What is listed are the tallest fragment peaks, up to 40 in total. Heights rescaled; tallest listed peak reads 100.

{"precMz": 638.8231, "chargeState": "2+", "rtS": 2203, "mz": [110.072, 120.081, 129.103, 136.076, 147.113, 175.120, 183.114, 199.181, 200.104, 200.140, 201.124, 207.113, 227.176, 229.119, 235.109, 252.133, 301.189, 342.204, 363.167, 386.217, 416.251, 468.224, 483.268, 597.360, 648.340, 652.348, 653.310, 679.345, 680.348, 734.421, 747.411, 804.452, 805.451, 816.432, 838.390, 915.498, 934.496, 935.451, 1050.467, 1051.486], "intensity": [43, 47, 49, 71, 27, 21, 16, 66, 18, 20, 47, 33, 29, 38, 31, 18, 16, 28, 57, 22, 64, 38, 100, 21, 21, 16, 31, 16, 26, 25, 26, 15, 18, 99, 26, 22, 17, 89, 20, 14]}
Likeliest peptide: ILDPGQGGGFGMK [highly likely, 90%]
PTMs: none | Monoisotopic mass: 1275.6282 Da | Matched intensity: 32% | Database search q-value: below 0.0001 | Neutral mass: 1275.632 Da
Assignments: y1 at 147.113, y7 at 653.310, y9 at 838.390, y10 at 935.451, y10^2+ at 468.224, y11 at 1050.467, b2 at 227.176, b3 at 342.204, y1-18 at 129.103, a2 at 199.181, immonium F at 120.081

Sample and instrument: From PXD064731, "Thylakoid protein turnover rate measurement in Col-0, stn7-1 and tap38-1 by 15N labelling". Species of origin: Arabidopsis thaliana. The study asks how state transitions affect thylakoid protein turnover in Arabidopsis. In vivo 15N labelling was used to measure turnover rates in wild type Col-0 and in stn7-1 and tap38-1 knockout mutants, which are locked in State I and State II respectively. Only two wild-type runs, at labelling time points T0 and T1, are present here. Experimental condition: strain: Col-0; genotype: wild type; treatment: 15N metabolic labelling. The digesting enzyme was trypsin. Acquired on Orbitrap Exploris 240 with HCD.